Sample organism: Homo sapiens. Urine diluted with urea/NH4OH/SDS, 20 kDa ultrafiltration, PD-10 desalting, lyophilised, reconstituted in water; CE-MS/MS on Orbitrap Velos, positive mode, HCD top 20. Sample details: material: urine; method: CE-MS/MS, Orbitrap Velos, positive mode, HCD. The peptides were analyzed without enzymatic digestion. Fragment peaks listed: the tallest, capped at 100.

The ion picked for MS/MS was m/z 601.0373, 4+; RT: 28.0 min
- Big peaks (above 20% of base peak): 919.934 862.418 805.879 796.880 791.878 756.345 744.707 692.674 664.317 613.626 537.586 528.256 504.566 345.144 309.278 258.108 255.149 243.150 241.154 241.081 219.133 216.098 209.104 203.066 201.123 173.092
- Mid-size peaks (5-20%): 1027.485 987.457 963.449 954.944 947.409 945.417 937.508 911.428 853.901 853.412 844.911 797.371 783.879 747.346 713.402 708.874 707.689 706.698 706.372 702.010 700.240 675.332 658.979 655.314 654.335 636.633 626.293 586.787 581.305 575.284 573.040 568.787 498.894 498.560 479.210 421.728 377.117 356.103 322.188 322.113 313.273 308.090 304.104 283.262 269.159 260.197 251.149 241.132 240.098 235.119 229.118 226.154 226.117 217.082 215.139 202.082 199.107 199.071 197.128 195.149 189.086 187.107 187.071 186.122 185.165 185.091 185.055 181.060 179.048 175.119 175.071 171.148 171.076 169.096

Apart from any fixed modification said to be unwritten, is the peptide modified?
Negative.

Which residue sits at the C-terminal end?
It is serine (S).

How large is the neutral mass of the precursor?
Taking the proton mass 1.00728 off the m/z and then multiplying by 4 gives 2400.120 Da.

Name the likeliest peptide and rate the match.
KRKANDESNEHSDVIDSQELS - 99%

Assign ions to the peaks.
201.123 [y2-H2O]; 219.133 [y2]; 421.728 [b7++]; 504.566 [b13+++]; 537.586 [b14+++]; 575.284 [b15+++]; 586.787 [b10++]; 613.626 [b16+++]; 655.314 [b11++]; 713.402 [b6]; 747.346 [b13-H2O++]; 756.345 [b13++]; 796.880 [b14-H2O++]; 797.371 [b14-NH3++]; 805.879 [b14++]; 853.412 [b15-H2O++]; 853.901 [b15-NH3++]; 862.418 [b15++]; 911.428 [b16-NH3++]; 919.934 [b16++]; 954.944 [b17-NH3++]; 963.449 [b17++]; 987.457 [y9-H2O]; 1027.485 [b18++]

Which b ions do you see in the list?
b6, b7, b10, b11, b13, b14, b15, b16, b17 and b18.